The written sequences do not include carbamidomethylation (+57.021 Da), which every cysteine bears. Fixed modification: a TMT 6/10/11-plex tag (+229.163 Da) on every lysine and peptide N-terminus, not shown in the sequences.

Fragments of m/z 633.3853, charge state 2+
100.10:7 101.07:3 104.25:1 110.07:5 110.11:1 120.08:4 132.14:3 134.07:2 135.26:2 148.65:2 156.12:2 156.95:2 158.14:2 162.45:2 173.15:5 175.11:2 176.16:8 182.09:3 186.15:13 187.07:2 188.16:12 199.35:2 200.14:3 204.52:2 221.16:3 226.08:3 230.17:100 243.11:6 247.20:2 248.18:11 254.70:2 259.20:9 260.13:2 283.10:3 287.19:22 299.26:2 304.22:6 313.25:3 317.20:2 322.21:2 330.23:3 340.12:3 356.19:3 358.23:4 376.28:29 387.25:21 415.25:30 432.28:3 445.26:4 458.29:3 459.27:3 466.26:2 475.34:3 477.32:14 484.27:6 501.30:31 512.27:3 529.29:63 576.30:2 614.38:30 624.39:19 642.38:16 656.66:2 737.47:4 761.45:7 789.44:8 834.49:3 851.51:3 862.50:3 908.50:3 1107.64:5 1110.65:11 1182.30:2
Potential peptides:
* GQNIFTK [favoured]
* GQNLFTK [outside chance]
Peak assignments (first sequence): imm(Q) at 101.07, imm(F) at 120.08, tag ion at 230.17, internal QN at 243.11, a1 at 259.20, b1 at 287.19, internal QNI at 356.19, y1 at 376.28, a2 at 387.25, b2 at 415.25, y2 at 477.32, a3 at 501.30, b3-NH3 at 512.27, b3 at 529.29, a4 at 614.38, y3 at 624.39, b4 at 642.38, y4 at 737.47, a5 at 761.45, b5 at 789.44, y5-NH3 at 834.49, y5 at 851.51

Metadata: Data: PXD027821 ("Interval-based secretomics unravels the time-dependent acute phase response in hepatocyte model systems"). This one is from Homo sapiens. Sample conditions: material: secretome (cell culture supernatant). Protein digestion was performed with trypsin. Instrument of acquisition: Q Exactive.